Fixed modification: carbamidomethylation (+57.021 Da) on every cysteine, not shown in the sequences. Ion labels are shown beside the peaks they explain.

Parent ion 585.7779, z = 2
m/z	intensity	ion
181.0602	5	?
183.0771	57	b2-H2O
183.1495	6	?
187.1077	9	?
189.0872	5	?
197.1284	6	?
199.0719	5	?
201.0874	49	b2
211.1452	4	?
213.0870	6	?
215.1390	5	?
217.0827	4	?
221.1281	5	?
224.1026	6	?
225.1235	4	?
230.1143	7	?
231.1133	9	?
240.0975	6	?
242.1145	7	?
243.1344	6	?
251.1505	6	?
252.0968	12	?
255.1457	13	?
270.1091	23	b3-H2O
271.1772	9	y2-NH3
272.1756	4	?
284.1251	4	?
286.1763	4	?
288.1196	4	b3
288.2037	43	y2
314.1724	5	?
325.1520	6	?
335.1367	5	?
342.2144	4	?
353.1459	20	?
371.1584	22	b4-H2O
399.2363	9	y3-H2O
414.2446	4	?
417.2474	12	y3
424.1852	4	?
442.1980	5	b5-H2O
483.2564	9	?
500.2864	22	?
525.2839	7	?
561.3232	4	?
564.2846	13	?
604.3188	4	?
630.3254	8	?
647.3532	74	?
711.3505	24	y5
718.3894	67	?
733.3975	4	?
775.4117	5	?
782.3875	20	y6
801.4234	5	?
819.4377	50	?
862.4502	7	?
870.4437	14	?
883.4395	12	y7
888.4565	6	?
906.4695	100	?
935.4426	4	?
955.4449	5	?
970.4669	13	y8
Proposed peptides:
  [Acetyl]-ASSTAYMELR, 90%
Modifications: acetylation on the N-terminus
Formula: C49H79N13O18S
Monoisotopic mass: 1169.5387 Da
Matched intensity: 33%
Cleavages seen: 6 of 9
Neutral mass: 1169.541 Da
Order not shown by the fragments: A1-S2, Y6-M7, L9-R10

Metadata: Enzyme: trypsin. Instrument used: Q Exactive. Fragmentation used: HCD.